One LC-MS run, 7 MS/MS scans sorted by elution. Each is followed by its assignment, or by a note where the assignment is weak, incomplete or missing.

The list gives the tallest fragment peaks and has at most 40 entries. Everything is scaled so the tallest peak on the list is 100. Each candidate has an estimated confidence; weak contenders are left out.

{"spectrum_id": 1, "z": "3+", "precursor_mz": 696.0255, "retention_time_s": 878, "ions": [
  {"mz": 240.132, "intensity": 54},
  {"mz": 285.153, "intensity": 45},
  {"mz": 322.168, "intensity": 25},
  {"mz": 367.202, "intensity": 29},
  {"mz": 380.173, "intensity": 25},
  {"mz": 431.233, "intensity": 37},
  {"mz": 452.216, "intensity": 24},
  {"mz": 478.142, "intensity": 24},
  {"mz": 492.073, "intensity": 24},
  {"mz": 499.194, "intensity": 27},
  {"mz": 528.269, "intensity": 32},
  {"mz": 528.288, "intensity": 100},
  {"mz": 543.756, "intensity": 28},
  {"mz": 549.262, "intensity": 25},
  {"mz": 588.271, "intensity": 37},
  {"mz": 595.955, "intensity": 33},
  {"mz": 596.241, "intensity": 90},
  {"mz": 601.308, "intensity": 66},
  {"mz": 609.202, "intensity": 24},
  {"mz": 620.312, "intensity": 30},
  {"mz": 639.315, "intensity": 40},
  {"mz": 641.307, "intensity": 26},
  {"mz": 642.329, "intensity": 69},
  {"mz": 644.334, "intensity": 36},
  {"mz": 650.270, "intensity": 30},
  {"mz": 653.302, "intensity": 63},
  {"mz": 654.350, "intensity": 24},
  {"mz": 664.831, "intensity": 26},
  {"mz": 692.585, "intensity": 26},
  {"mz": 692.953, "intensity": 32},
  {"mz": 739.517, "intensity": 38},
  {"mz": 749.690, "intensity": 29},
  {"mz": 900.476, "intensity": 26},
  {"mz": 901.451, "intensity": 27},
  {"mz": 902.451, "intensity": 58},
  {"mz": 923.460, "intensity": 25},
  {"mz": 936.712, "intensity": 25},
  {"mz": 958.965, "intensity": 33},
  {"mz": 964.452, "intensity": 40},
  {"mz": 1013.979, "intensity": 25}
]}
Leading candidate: AVNPQQRYETSAVNPQQR [60%]
Neutral mass: 2085.055 Da
Assignments:
528.288,y4
642.329,y5
285.153,b3
639.315,y16^3+
431.233,y3
620.312,b6-H2O
901.451,y15^2+

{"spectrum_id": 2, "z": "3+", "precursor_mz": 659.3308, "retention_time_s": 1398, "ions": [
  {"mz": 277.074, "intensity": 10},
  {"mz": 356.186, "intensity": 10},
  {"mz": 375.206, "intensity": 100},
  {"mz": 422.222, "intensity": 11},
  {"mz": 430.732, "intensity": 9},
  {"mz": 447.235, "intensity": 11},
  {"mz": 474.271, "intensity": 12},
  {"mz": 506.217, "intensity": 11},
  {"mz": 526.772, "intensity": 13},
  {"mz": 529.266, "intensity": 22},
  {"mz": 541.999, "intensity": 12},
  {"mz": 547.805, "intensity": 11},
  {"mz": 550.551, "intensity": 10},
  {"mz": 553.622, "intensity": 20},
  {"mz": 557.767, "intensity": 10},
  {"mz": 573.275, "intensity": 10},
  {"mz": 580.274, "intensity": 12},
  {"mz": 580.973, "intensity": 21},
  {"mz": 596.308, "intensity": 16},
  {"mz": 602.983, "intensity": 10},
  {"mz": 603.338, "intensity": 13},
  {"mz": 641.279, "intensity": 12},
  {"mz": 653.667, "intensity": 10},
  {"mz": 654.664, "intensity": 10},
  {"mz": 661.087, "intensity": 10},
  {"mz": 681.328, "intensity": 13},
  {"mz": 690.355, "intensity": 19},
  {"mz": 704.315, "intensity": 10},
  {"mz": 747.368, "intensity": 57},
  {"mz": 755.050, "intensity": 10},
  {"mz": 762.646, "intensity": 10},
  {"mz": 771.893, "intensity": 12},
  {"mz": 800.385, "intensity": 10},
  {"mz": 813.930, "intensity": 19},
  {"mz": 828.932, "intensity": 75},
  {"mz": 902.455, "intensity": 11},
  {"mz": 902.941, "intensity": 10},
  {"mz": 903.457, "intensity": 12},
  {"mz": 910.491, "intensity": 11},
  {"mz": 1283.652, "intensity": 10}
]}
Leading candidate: ATM(ox)PSEKIQNLGSEVPMK [90%]
Chemical formula: C83H142N22O29S2
Explained intensity: 46%
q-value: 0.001
Organism: Cicer arietinum
Neutral mass: 1974.971 Da
Assignments:
375.206,y3
828.932,y15^2+
747.368,y7
690.355,y6
771.893,y14-NH3^2+
474.271,y4
422.222,y8-NH3^2+
902.455,y16^2+
653.667,p-NH3^3+
430.732,y8^2+

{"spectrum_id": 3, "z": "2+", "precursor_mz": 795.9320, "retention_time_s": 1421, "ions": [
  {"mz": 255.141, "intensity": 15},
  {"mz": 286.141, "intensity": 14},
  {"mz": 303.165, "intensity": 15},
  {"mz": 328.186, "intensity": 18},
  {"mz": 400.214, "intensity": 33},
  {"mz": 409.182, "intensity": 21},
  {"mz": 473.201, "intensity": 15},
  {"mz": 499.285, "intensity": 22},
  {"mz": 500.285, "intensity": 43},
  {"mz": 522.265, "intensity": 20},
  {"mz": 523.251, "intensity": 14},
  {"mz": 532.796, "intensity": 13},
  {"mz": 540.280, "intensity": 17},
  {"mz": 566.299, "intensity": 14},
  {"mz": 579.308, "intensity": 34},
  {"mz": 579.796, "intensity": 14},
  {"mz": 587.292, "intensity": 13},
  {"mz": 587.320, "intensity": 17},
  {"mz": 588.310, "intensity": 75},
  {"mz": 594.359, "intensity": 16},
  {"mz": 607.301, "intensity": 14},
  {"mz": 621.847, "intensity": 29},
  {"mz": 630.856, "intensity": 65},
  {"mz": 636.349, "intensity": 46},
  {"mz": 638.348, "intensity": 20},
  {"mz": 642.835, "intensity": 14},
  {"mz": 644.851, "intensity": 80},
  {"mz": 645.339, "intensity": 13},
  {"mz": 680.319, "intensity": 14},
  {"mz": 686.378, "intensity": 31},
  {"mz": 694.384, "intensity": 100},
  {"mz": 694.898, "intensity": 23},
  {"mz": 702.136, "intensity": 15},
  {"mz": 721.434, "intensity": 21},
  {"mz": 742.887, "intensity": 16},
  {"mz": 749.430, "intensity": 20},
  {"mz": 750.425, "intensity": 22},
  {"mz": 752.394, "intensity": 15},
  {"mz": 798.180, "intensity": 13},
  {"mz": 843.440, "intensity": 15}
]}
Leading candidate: ITGQVLHPNGGTIVNA [90%]
Chemical formula: C69H115N21O22
Explained intensity: 46%
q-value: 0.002
Neutral mass: 1589.849 Da
Assignments:
694.384,b14^2+
644.851,b13^2+
588.310,b12^2+
579.308,b12-H2O^2+
400.214,b4
499.285,b5
721.434,a7
749.430,b7
587.320,y12-H2O^2+
742.887,b15-NH3^2+
594.359,b6-H2O
303.165,y3
579.796,b12-NH3^2+
286.141,y3-NH3

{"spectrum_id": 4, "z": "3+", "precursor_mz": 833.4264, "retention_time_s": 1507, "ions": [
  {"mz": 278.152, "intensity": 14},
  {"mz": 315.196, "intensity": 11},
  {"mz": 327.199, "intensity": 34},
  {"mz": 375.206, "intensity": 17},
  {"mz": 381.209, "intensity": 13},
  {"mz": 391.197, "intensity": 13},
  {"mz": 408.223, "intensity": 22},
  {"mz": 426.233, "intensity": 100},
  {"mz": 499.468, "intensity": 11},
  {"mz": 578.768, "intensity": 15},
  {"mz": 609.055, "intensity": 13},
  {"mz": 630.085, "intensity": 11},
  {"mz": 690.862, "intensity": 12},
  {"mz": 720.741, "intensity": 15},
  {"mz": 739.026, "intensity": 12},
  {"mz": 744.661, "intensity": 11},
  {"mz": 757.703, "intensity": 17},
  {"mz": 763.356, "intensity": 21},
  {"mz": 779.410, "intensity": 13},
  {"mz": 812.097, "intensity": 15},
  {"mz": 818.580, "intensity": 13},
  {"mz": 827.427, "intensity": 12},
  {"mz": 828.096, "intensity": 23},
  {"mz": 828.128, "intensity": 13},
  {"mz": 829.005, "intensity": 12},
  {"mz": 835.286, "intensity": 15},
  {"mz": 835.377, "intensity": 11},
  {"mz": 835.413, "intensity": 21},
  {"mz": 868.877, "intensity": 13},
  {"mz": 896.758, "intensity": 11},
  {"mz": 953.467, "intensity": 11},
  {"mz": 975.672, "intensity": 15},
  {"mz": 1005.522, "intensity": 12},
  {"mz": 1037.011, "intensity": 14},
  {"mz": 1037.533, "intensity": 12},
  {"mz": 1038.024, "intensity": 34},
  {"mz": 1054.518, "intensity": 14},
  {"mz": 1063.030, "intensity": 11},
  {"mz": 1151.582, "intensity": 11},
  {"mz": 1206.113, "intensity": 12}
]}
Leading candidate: TPVQPATMPSEKIQNLGSEVPM(ox)K [60%]
Neutral mass: 2497.257 Da
Assignments:
426.233,b4
327.199,y3-CH4SO
408.223,b4-H2O
763.356,y7
1037.011,y19^2+
1054.518,b20^2+
779.410,y14-H2O^2+
391.197,y3
690.862,b13^2+
827.427,p-H2O^3+

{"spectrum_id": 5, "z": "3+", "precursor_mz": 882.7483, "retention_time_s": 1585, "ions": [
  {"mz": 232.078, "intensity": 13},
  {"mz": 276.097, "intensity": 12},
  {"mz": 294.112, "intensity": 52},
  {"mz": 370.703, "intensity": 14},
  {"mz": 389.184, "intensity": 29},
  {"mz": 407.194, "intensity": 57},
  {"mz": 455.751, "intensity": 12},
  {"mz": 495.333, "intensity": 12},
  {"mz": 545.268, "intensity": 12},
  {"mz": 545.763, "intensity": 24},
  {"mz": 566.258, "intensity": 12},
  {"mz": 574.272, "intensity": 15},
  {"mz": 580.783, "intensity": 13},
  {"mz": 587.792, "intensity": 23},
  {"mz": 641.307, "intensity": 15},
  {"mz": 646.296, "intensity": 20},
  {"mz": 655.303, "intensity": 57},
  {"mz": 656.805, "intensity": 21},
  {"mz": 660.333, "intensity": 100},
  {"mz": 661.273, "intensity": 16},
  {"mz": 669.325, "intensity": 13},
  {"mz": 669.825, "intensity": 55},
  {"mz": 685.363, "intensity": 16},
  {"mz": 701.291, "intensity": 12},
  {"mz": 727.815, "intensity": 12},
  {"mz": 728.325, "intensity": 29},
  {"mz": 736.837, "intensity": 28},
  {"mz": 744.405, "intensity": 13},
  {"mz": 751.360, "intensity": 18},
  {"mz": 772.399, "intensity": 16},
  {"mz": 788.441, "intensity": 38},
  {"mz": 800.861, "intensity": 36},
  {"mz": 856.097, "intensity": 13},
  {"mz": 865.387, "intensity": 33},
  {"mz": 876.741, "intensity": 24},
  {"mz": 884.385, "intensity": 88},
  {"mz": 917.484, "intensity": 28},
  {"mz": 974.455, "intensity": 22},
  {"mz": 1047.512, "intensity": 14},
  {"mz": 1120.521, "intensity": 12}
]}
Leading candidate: ERTLNASSETGYYQEEKPGVIGSM [90%]
Chemical formula: C112H176N30O42S
Explained intensity: 62%
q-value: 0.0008
Organism: Cicer arietinum
Neutral mass: 2645.223 Da
Assignments:
660.333,y7
407.194,y4
655.303,b12^2+
294.112,y3
788.441,y8
800.861,b14^2+
865.387,b15^2+
728.325,b13-NH3^2+
389.184,y4-H2O
736.837,b13^2+
917.484,y9
876.741,p-H2O^3+
587.792,y11^2+
646.296,b12-H2O^2+
685.363,b6
772.399,b7
669.325,y12^2+
744.405,a7
276.097,y3-H2O
545.268,b10^2+
1120.521,b20^2+

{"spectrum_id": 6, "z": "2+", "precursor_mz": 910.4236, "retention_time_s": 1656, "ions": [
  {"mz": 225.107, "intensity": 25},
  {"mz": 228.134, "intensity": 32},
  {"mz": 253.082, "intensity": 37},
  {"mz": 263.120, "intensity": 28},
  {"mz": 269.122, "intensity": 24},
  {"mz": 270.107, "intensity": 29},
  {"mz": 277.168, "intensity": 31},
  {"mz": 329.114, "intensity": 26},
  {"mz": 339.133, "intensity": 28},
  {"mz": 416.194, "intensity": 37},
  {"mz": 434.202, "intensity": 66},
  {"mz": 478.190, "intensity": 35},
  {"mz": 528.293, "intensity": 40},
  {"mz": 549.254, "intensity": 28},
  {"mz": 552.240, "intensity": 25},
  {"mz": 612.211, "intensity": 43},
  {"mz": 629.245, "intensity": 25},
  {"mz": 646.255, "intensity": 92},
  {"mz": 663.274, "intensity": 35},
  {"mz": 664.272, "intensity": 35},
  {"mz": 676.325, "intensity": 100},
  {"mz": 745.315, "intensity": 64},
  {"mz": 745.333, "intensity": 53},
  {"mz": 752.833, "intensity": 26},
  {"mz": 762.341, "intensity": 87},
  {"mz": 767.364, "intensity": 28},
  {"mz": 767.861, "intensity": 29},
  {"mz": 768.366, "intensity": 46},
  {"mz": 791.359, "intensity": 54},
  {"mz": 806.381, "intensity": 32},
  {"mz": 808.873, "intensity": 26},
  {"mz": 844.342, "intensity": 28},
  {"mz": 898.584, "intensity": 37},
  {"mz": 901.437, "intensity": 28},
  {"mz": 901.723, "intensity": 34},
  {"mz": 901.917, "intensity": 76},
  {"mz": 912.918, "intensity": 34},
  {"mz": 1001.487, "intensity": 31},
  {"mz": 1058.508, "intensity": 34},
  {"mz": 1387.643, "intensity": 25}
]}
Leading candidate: GQTFNDVGPLDDEGVTR [90%]
Chemical formula: C76H118N22O30
Explained intensity: 56%
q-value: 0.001
Organism: Cicer arietinum
Neutral mass: 1818.833 Da
Assignments:
676.325,y6
646.255,b6-NH3
762.341,b7
901.917,p-NH3^2+
434.202,b4
745.315,b7-NH3
791.359,y7
768.366,y14^2+ 2nd isotope
416.194,b4-H2O
478.190,TFND internal
663.274,b6
1058.508,y10
1001.487,y9
767.861,y14^2+ isotope
270.107,b3-NH3
767.364,y14^2+
808.873,y15-H2O^2+
269.122,b3-H2O

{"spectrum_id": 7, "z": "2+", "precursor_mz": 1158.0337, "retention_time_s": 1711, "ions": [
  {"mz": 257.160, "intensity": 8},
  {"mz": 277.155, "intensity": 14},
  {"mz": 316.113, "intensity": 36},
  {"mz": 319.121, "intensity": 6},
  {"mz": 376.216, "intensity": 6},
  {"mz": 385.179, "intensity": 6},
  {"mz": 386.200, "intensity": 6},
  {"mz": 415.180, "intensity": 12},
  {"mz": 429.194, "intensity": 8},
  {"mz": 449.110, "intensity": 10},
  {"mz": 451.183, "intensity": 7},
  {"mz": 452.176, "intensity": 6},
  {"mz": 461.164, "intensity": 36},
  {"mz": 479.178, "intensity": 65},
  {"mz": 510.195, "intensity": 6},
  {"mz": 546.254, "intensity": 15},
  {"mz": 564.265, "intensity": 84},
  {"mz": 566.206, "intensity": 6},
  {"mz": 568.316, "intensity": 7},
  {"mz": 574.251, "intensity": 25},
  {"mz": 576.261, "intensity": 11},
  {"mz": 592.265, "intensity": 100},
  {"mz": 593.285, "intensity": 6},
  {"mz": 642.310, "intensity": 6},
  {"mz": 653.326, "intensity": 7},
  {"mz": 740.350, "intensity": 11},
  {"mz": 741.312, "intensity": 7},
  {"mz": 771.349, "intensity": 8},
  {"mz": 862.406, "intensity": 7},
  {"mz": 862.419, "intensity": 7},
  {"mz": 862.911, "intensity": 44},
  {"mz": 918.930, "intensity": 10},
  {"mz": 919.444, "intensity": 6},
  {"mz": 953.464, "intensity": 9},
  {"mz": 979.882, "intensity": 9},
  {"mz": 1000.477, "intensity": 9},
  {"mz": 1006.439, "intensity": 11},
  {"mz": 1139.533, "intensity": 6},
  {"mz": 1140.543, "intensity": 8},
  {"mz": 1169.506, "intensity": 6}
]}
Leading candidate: EGEYIPTSEGIGENVSNYTQK [90%]
Chemical formula: C99H151N25O39
Explained intensity: 70%
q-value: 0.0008
Organism: Cicer arietinum
Neutral mass: 2314.053 Da
Assignments:
592.265,b5
564.265,a5
479.178,b4
461.164,b4-H2O
316.113,b3
574.251,b5-H2O
277.155,YI internal
415.180,PTSE internal
1006.439,b9
740.350,y6
953.464,y8
1000.477,y18^2+
1140.543,y10 isotope
257.160,y2-H2O
653.326,y5
451.183,a4
862.406,y16^2+
1139.533,y10
376.216,y3

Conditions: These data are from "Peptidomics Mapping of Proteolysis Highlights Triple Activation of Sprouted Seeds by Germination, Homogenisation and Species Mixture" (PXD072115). Run on timsTOF Pro.